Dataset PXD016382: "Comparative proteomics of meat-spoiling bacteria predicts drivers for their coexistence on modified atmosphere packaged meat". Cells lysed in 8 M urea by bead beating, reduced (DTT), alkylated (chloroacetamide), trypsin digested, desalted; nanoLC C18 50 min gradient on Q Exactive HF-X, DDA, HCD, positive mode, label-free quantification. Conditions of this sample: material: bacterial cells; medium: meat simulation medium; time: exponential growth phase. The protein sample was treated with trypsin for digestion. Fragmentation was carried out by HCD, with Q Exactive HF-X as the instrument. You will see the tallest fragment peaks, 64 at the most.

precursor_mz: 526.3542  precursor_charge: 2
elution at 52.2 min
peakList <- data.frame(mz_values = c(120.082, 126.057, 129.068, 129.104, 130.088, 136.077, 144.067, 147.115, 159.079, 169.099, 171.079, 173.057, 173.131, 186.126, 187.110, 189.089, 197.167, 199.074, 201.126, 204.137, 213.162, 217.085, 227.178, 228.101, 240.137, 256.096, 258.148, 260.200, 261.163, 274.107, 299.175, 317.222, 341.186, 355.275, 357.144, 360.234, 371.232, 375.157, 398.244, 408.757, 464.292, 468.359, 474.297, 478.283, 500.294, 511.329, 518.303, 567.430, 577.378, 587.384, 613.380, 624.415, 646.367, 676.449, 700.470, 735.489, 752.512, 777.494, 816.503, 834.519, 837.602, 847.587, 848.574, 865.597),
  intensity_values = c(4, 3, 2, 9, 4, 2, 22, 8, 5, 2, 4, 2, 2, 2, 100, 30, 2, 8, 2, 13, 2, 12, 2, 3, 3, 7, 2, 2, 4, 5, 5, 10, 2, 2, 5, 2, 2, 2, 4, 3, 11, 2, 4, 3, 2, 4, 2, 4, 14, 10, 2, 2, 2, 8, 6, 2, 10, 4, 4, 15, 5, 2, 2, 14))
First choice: KIILVQGLPA
Conf.: 99%
Runners-up: none found
Formula: C50H90N12O12; Calculated mass: 1050.6801 Da; Error: +13.0 ppm; Intensity explained: 35%; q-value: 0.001; Protein: DUF1304 domain-containing protein (KII88_05300, A0AB35FZ35); Location: 100-109; Neutral mass: 1050.694 Da; Residues the ladder does not order: K1-I3, Q6-G7, P9-A10
Marked peaks: {"187.110": "y2", "865.597": "b8", "752.512": "b7", "299.175": "int QGL", "837.602": "a8", "567.430": "b5", "398.244": "int LVQG", "468.359": "b4", "169.099": "y2-H2O", "355.275": "b3", "848.574": "b8-NH3", "735.489": "b7-NH3", "847.587": "b8-H2O"}